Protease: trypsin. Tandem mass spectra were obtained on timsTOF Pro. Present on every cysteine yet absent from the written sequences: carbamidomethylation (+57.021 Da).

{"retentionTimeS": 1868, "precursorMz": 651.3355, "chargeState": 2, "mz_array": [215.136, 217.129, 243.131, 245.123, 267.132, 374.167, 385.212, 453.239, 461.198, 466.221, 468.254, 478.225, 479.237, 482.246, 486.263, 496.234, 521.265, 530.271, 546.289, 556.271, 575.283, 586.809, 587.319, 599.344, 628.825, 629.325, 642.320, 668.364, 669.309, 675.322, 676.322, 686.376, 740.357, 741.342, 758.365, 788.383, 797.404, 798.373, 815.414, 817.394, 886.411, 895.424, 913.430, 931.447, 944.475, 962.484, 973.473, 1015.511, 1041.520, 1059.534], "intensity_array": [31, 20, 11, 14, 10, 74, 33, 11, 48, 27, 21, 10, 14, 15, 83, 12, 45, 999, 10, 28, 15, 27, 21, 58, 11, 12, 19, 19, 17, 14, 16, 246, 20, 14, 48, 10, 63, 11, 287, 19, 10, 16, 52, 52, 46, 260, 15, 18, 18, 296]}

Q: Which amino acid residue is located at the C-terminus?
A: Lysine (K).

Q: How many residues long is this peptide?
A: Residue count: 11.

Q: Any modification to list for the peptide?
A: No reportable modification.

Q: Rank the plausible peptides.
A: EIPFESLTTHK
Estimated probability: 99%

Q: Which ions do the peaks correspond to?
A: 530.271 [y9^2]; 1059.534 [y9]; 815.414 [y7]; 962.484 [y8]; 686.376 [y6]; 486.263 [y4]; 374.167 [int PFE]; 797.404 [y7-18]; 599.344 [y5]; 461.198 [int PFES]; 944.475 [y8-18]; 521.265 [y9-18^2]; 385.212 [y3]; 215.136 [a2]; 586.809 [y10^2]; 468.254 [y4-18]; 217.129 [int PF-28]; 668.364 [y6-18]; 1041.520 [y9-18]; 245.123 [int PF]; 453.239 [int LTTH]; 243.131 [b2]

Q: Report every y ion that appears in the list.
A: y3, y4, y5, y6, y7, y8, y9 and y10.

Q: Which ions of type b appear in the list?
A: b2.